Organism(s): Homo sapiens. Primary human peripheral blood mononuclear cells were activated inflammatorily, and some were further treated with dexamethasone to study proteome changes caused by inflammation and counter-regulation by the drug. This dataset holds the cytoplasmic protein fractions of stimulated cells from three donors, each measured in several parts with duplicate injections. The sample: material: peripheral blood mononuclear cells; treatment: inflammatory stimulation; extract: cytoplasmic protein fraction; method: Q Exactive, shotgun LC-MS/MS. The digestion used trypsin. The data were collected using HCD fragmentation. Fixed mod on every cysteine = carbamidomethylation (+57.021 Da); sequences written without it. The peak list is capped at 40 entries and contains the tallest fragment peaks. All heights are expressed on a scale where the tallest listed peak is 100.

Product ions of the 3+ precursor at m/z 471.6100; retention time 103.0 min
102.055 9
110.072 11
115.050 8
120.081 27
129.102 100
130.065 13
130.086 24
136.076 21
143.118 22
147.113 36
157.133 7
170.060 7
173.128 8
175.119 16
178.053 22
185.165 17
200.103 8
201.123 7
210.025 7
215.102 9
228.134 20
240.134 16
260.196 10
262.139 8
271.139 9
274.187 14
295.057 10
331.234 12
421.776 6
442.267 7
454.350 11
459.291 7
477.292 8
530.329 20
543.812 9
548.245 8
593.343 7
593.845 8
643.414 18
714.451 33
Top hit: GGLVDEKALAQALK (high)
Mods: none
Chemical formula: C62H109N17O20
Theoretical neutral mass: 1411.8035 Da
Precursor neutral mass: 1411.808 Da
Residues the ladder does not order: D5-E6
Fragment ions:
102.055 9 immonium E
110.072 11 ?
115.050 8 b2
120.081 27 ?
129.102 100 y1-18
130.065 13 ?
130.086 24 y1-17
136.076 21 ?
143.118 22 ?
147.113 36 y1
157.133 7 ?
170.060 7 ?
173.128 8 ?
175.119 16 ?
178.053 22 ?
185.165 17 ?
200.103 8 ?
201.123 7 ?
210.025 7 ?
215.102 9 ?
228.134 20 b3
240.134 16 ?
260.196 10 y2
262.139 8 ?
271.139 9 internal AQA
274.187 14 ?
295.057 10 ?
331.234 12 y3
421.776 6 y8^2
442.267 7 y4-17
454.350 11 ?
459.291 7 y4
477.292 8 y9-18^2
530.329 20 y5
543.812 9 y10^2
548.245 8 ?
593.343 7 y11^2
593.845 8 y11^2 M+1
643.414 18 y6
714.451 33 y7